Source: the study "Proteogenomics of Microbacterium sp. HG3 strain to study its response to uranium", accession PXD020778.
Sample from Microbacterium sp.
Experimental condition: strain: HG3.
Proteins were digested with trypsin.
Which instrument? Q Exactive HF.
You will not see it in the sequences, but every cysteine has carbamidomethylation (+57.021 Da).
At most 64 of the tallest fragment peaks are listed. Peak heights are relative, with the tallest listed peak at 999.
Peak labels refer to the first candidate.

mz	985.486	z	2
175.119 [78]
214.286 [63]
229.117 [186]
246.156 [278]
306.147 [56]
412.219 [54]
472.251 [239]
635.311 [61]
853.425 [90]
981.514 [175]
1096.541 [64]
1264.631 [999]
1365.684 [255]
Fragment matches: 175.119 y1 +R, 246.156 y2 +A, 472.251 y4 +PE, 635.311 y5 +Y, 853.425 y7 +AF, 981.514 y8 +K, 1096.541 y9 +D, 1264.631 y11 +PA, 1365.684 y12 +T, 229.117 b2 +LD, 306.147 internal TGF, 412.219 internal PADK
Proposed peptide: LDATGFTPADKAFYPEAR
Certainty: 99%
Also possible: none in contention
Chemical formula: C90H132N22O28
Monoisotopic mass: 1968.9581 Da
Bond coverage: 10 of 17
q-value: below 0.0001
Observed mass: 1968.957 Da
Order taken from the database: L1-D2, A3-F6, P8-A9, A12-F13, P15-E16